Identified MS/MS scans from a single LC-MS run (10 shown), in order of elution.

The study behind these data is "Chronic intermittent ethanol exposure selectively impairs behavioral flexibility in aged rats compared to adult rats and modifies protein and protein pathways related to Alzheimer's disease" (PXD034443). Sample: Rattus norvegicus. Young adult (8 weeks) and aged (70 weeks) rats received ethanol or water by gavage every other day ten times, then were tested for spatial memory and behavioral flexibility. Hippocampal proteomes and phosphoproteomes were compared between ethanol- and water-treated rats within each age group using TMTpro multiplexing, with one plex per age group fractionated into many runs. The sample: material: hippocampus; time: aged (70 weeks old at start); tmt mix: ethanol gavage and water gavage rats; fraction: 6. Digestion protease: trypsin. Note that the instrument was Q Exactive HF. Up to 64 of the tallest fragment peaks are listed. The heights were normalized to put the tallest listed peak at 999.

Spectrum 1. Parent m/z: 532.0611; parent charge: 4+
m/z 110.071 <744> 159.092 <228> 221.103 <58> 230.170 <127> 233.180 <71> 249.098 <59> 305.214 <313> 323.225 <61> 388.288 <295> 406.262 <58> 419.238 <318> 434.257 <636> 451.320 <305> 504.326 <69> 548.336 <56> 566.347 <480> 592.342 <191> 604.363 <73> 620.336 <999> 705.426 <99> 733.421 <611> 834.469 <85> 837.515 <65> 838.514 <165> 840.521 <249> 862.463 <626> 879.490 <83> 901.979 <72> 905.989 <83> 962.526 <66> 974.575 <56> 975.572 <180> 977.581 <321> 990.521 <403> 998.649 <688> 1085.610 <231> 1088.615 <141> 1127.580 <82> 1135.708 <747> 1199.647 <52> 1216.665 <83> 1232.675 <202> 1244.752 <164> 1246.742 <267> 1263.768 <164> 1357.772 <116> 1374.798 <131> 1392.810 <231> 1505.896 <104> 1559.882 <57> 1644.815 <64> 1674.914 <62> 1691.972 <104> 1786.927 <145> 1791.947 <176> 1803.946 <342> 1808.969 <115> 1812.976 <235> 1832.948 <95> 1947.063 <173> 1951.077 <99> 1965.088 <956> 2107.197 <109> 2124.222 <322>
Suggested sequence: [TMTpro]-EWLEQHK[TMTpro]DK[TMTpro]
Reliability: firm, 99%
Precursor error: +0.2 ppm | Share of listed intensity explained: 58% | Neutral mass: 2124.215 Da
Annotation: y1 at 451.320, y2 at 566.347, y3 at 998.649, y4 at 1135.708, y5 at 1263.768, y6 at 1392.810, y7 at 1505.896, y8 at 1691.972, b1 at 434.257, b2 at 620.336, b3 at 733.421, b4 at 862.463, b5 at 990.521, b6 at 1127.580, b7 at 1559.882, b8 at 1674.914, y2-18 at 548.336, y5-17 at 1246.742, y6-18 at 1374.798, a1 at 406.262, a2 at 592.342, a3 at 705.426, a4 at 834.469, a5 at 962.526, Imm-H at 110.071, Imm-W at 159.092, cleaved tag at 305.214

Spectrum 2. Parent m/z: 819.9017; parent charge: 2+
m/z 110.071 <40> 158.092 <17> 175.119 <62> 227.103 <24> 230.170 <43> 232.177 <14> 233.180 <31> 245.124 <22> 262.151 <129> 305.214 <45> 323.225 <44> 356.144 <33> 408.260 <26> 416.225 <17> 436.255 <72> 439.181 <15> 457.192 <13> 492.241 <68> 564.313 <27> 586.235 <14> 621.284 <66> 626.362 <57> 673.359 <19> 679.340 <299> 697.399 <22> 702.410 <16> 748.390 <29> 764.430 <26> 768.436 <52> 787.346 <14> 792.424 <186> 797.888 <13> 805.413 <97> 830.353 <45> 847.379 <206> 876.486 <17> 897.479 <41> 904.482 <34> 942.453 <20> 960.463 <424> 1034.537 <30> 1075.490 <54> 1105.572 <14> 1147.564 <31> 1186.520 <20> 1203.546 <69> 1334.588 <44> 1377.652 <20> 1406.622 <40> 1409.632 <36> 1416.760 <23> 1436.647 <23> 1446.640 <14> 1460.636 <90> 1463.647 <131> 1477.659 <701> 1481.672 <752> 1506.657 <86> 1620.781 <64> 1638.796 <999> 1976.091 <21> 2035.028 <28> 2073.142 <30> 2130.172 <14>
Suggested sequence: [TMTpro]-MQDIPEETESR
Reliability: firm, 99%
Precursor error: -0.2 ppm | Share of listed intensity explained: 52% | From protein: Rho guanine nucleotide exchange factor 2 (Arhgef2, Q5FVC2) | Position in protein: 966-976 | Taxon: Rattus norvegicus | Neutral mass: 1637.789 Da
Annotation: y1 at 175.119, y2 at 262.151, y4 at 492.241, y5 at 621.284, y7 at 847.379, y8 at 960.463, y9 at 1075.490, y10 at 1203.546, b1 at 436.255, b2 at 564.313, b3 at 679.340, b4 at 792.424, b7 at 1147.564, b9 at 1377.652, y1-17 at 158.092, y2-17 at 245.124, y7-17 at 830.353, y8-18 at 942.453, y10-17 at 1186.520, a1 at 408.260, a4 at 764.430, p at 1638.796, internal PEE at 356.144, internal PEET at 457.192, internal PEETE at 586.235, cleaved tag at 305.214

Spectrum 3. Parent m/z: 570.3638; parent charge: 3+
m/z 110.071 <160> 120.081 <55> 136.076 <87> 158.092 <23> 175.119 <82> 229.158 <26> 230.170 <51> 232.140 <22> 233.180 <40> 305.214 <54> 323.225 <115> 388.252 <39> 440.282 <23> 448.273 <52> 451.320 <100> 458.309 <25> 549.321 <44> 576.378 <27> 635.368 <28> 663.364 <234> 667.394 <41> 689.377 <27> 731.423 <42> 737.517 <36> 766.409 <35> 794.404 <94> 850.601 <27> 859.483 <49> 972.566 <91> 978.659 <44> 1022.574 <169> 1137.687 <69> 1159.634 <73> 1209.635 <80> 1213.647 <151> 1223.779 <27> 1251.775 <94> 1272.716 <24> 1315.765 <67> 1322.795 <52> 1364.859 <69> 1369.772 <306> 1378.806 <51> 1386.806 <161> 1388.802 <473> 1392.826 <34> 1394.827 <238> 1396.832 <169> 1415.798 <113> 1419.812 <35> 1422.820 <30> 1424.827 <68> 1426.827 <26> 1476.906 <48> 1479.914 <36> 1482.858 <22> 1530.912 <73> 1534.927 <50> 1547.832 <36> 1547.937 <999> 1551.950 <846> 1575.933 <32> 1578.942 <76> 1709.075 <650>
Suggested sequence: [TMTpro]-K[TMTpro]LQC[Carbamidomethyl]LLLGR
Reliability: good, 90%
Precursor error: +1.0 ppm | Share of listed intensity explained: 18% | From protein: RCG37902 (Lrrc8b, A6K5Q4) | Position in protein: 726-734 | Taxon: Rattus norvegicus | Neutral mass: 1708.070 Da
Annotation: y1 at 175.119, y2 at 232.140, y4 at 458.309, y6 at 731.423, y7 at 859.483, y8 at 972.566, b1 at 737.517, b2 at 850.601, b3 at 978.659, b5 at 1251.775, b6 at 1364.859, y1-17 at 158.092, a5 at 1223.779, p at 1709.075, cleaved tag at 305.214

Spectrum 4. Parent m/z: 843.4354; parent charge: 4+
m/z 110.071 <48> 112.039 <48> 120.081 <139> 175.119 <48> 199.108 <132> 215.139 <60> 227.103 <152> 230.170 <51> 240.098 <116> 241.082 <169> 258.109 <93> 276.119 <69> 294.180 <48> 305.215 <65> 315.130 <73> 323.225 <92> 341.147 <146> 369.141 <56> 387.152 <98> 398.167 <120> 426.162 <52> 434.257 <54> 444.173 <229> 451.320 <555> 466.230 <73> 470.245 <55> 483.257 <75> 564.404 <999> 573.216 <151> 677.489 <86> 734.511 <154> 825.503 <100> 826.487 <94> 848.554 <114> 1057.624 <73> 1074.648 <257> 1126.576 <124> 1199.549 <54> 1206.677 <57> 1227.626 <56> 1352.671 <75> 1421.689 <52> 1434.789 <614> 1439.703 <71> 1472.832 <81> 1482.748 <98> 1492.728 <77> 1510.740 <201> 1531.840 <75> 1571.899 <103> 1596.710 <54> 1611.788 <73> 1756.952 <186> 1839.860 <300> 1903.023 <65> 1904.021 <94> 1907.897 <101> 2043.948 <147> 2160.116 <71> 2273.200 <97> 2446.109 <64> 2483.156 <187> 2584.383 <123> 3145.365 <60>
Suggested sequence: [Acetyl]-SEQGELTPTILEEGRTEPESAPENGILK[TMTpro]
Reliability: good, 90%
Precursor error: +0.4 ppm | Share of listed intensity explained: 44% | From protein: cAMP regulated phosphoprotein 21 (Arpp21, A0A0G2JVX9) | Position in protein: 2-29 | Taxon: Rattus norvegicus | Neutral mass: 3369.712 Da
Annotation: y1 at 451.320, y2 at 564.404, y3 at 677.489, y4 at 734.511, y5 at 848.554, y7 at 1074.648, y17 at 2160.116, y18 at 2273.200, y21 at 2584.383, b3 at 387.152, b4 at 444.173, b5 at 573.216, y7-17 at 1057.624, b2-18 at 241.082, b3-18 at 369.141, b4-18 at 426.162, internal EQG at 315.130, internal PEN at 341.147, internal PENG at 398.167, cleaved tag at 305.215

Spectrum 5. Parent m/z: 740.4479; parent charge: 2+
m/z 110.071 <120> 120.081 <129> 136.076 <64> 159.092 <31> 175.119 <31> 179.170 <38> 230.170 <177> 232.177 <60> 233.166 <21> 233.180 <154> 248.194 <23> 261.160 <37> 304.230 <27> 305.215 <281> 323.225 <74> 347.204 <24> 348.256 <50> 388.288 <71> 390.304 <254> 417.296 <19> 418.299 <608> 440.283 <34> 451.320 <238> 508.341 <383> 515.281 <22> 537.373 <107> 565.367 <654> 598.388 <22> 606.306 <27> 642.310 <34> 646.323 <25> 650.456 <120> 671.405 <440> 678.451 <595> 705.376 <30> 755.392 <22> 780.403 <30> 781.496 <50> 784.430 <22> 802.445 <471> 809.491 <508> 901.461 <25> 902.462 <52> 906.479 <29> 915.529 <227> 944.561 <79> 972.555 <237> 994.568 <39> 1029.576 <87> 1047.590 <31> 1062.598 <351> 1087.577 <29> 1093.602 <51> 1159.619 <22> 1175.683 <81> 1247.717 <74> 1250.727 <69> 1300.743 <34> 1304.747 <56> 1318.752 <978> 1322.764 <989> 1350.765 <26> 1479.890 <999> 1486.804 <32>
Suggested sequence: [TMTpro]-LFIMYGK[TMTpro]
Reliability: firm, 99%
Precursor error: -0.3 ppm | Share of listed intensity explained: 65% | From protein: Oxysterol-binding protein (Osbpl2, A6KMB6) | Position in protein: 294-300 | Taxon: Rattus norvegicus | Neutral mass: 1478.881 Da
Annotation: y1 at 451.320, y2 at 508.341, y3 at 671.405, y4 at 802.445, y5 at 915.529, y6 at 1062.598, b1 at 418.299, b2 at 565.367, b3 at 678.451, b4 at 809.491, b5 at 972.555, b6 at 1029.576, y4-18 at 784.430, a1 at 390.304, a2 at 537.373, a3 at 650.456, a4 at 781.496, a5 at 944.561, p at 1479.890, internal FI-28 at 233.166, internal FI at 261.160, Imm-F at 120.081, Imm-Y at 136.076, cleaved tag at 305.215

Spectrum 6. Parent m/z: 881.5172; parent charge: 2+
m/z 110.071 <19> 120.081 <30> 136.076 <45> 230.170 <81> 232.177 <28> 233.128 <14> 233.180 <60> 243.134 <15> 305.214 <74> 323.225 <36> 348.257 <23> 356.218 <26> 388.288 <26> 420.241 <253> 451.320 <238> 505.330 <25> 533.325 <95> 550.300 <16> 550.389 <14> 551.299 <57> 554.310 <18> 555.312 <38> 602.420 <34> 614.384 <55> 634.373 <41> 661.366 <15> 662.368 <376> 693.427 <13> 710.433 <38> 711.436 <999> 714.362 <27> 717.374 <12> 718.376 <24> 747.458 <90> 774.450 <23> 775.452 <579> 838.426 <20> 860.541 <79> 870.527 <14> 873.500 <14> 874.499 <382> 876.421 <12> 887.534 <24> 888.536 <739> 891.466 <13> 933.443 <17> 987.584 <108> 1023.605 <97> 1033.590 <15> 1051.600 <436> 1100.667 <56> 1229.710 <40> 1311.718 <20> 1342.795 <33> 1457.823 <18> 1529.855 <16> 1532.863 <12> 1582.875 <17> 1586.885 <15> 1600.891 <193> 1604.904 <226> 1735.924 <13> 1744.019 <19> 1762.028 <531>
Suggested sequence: [TMTpro]-DIELLYPYK[TMTpro]
Reliability: firm, 99%
Precursor error: -0.6 ppm | Share of listed intensity explained: 81% | From protein: Epoxide hydrolase 1 (Ephx1, P07687) | Position in protein: 278-286 | Taxon: Rattus norvegicus | Neutral mass: 1761.020 Da
Annotation: y1 at 451.320, y2 at 614.384, y3 at 711.436, y4 at 874.499, y5 at 987.584, y6 at 1100.667, y7 at 1229.710, y8 at 1342.795, b1 at 420.241, b2 at 533.325, b3 at 662.368, b4 at 775.452, b5 at 888.536, b6 at 1051.600, b8 at 1311.718, y3-18 at 693.427, b5-18 at 870.527, b6-18 at 1033.590, a2 at 505.330, a3 at 634.373, a4 at 747.458, a5 at 860.541, a6 at 1023.605, p at 1762.028, internal IE at 243.134, internal IEL at 356.218, Imm-Y at 136.076, cleaved tag at 305.214

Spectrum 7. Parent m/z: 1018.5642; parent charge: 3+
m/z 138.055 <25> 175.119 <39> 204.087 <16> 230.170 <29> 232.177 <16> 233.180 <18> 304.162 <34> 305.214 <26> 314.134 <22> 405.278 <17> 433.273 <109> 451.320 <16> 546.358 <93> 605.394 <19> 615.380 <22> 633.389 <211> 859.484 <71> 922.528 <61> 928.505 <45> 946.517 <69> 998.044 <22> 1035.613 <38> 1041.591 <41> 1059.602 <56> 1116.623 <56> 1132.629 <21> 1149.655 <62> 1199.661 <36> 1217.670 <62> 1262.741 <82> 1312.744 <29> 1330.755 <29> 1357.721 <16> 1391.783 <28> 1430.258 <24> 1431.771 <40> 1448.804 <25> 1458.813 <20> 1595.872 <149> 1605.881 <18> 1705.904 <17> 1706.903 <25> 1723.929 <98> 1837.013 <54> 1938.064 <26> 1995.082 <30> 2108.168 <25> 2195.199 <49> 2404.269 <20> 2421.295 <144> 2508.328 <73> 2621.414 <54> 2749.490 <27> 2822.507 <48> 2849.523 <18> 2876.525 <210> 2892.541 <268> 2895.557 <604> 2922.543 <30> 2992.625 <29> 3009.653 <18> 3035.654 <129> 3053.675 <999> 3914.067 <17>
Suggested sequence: [TMTpro]-QLSPESLGTLQFGELNLGK[TMTpro]EER
Reliability: firm, 99%
Precursor error: +0.6 ppm | Share of listed intensity explained: 67% | Neutral mass: 3052.671 Da
Annotation: y1 at 175.119, y2 at 304.162, y5 at 922.528, y6 at 1035.613, y7 at 1149.655, y8 at 1262.741, y9 at 1391.783, y10 at 1448.804, y11 at 1595.872, y12 at 1723.929, y13 at 1837.013, y14 at 1938.064, y15 at 1995.082, y15^2+ at 998.044, y16 at 2108.168, y17 at 2195.199, y19 at 2421.295, y20 at 2508.328, y21 at 2621.414, b1 at 433.273, b2 at 546.358, b3 at 633.389, b5 at 859.484, b6 at 946.517, b7 at 1059.602, b8 at 1116.623, b9 at 1217.670, b10 at 1330.755, b11 at 1458.813, b12 at 1605.881, y7-17 at 1132.629, y10-17 at 1431.771, y12-17 at 1706.903, y19-17 at 2404.269, b3-18 at 615.380, b6-18 at 928.505, b7-18 at 1041.591, b9-18 at 1199.661, b10-18 at 1312.744, a1 at 405.278, a3 at 605.394, p at 3053.675, internal SPE at 314.134, cleaved tag at 305.214

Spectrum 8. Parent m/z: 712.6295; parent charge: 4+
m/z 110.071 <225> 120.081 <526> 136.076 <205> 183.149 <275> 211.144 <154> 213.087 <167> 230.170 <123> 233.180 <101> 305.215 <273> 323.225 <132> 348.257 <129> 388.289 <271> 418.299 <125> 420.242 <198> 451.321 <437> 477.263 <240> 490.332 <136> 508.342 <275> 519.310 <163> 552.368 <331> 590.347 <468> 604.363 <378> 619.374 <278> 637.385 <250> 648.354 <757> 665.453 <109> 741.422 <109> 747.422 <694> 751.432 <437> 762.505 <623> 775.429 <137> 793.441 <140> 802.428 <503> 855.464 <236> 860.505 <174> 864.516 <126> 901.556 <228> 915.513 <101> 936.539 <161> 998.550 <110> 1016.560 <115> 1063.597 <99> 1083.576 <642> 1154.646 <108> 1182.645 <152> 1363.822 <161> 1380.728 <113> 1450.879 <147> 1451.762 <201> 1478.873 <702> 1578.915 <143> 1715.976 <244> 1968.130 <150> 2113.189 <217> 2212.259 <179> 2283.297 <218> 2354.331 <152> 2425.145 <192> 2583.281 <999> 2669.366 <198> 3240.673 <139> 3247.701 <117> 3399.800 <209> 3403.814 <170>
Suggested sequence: [TMTpro]-DAIFIMTSNVASDEIAQHALQLR
Reliability: good, 90%
Precursor error: -1.1 ppm | Share of listed intensity explained: 16% | Neutral mass: 2846.489 Da
Annotation: y8 at 936.539, y12 at 1380.728, y13 at 1451.762, b1 at 420.242, b3 at 604.363, b4 at 751.432, b5 at 864.516, Imm-H at 110.071, Imm-F at 120.081, cleaved tag at 305.215

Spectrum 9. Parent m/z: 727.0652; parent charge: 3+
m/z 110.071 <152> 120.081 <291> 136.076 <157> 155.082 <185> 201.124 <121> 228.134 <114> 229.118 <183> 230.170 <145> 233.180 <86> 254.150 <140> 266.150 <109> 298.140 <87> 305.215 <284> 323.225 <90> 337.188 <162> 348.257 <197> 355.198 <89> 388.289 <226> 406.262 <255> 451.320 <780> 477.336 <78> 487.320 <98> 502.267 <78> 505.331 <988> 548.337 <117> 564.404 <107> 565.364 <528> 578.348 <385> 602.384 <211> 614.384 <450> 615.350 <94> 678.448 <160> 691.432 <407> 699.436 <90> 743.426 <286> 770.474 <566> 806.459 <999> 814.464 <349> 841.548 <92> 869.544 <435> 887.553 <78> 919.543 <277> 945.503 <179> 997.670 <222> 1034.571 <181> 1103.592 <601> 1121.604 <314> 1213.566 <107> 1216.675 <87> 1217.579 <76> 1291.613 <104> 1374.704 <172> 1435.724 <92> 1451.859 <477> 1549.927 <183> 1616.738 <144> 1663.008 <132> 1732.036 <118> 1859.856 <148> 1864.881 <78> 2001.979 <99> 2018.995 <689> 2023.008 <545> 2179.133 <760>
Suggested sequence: [TMTpro]-SSVLDLDSLMAEYK[TMTpro]
Reliability: firm, 99%
Precursor error: -0.1 ppm | Share of listed intensity explained: 35% | Neutral mass: 2178.174 Da
Annotation: y1 at 451.320, y2 at 614.384, y3 at 743.426, y4 at 814.464, y5 at 945.503, b3 at 578.348, b4 at 691.432, b5 at 806.459, b6 at 919.543, b7 at 1034.571, b8 at 1121.604, b8-18 at 1103.592, b9-18 at 1216.675, Imm-Y at 136.076, cleaved tag at 305.215

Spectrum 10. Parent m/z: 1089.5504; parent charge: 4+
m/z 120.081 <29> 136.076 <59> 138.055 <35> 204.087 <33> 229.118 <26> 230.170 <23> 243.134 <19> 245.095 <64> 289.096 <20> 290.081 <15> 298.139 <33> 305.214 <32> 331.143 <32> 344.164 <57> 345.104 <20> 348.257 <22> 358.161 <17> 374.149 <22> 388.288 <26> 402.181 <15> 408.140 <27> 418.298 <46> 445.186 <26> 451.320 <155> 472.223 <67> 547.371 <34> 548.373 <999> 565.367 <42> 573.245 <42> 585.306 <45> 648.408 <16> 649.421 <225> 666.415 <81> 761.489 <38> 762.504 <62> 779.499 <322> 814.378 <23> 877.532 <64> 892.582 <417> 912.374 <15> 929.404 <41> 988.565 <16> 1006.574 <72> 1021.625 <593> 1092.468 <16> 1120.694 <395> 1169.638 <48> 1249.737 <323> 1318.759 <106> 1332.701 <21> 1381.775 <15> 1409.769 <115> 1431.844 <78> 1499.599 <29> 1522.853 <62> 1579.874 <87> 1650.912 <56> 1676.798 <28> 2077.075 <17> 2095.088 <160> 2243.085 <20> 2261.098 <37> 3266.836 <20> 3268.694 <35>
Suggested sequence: [TMTpro]-LFTLIEVEC[Carbamidomethyl]LGAC[Carbamidomethyl]VNAPM[Oxidation]VQINDDYYEDLTPK[TMTpro]
Reliability: firm, 99%
Precursor error: +0.4 ppm | Share of listed intensity explained: 89% | From protein: NADH dehydrogenase [ubiquinone] flavoprotein 2, mitochondrial (Ndufv2, P19234) | Position in protein: 167-198 | Taxon: Rattus norvegicus | Neutral mass: 4354.172 Da
Annotation: y1 at 451.320, y2 at 548.373, y3 at 649.421, y4 at 762.504, y5 at 877.532, y6 at 1006.574, y7 at 1169.638, y8 at 1332.701, y11 at 1676.798, y16 at 2261.098, b1 at 418.298, b2 at 565.367, b3 at 666.415, b4 at 779.499, b5 at 892.582, b6 at 1021.625, b7 at 1120.694, b8 at 1249.737, b9 at 1409.769, b10 at 1522.853, b11 at 1579.874, b12 at 1650.912, b16 at 2095.088, y6-18 at 988.565, y16-18 at 2243.085, b3-18 at 648.408, b4-18 at 761.489, b16-18 at 2077.075, a9 at 1381.775, internal EV at 229.118, internal IE at 243.134, internal PM[Oxidation] at 245.095, internal GAC[Carbamidomethyl] at 289.096, internal EC[Carbamidomethyl] at 290.081, internal C[Carbamidomethyl]LG at 331.143, internal PM[Oxidation]V at 344.164, internal NDD at 345.104, internal EVE at 358.161, internal C[Carbamidomethyl]VN at 374.149, internal C[Carbamidomethyl]LGA at 402.181, internal YED at 408.140, internal AC[Carbamidomethyl]VN at 445.186, internal PM[Oxidation]VQ at 472.223, internal PM[Oxidation]VQI at 585.306, Imm-F at 120.081, Imm-Y at 136.076, cleaved tag at 305.214